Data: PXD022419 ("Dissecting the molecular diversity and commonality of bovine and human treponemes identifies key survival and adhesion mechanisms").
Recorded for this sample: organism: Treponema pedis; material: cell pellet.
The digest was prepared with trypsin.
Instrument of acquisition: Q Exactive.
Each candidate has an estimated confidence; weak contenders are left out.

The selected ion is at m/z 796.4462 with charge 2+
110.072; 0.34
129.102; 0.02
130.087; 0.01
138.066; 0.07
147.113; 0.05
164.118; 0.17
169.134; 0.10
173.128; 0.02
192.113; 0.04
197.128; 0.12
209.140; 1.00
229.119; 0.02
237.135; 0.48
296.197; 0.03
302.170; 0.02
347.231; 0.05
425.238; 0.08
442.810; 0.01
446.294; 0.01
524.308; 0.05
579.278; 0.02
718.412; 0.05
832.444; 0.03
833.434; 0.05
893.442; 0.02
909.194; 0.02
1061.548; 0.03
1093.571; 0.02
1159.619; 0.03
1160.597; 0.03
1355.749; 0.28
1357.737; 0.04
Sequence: HVPVVEVNGNTVTVK
Chance of being right: 0.99
Modified residues: none; Calculated mass: 1590.8730 Da; Mass error: +3.1 ppm; Explained intensity: 84%; Source protein: Desulfoferrodoxin/neelaredoxin (TPE_0071, S6A7S0); Residues the ladder does not order: H1-V2, P3-V4, V5-V7, G9-T11, T13-V14
Ions assigned:
147.113	y1
347.231	y3
446.294	y4
718.412	y7
832.444	y8
1159.619	y11
1355.749	y13
237.135	b2
129.102	y1-18
130.087	y1-17
209.140	a2
169.134	internal VP-28
197.128	internal VP
229.119	internal VE
296.197	internal VPV
302.170	internal TVT
425.238	internal PVVE
524.308	internal PVVEV
110.072	immonium H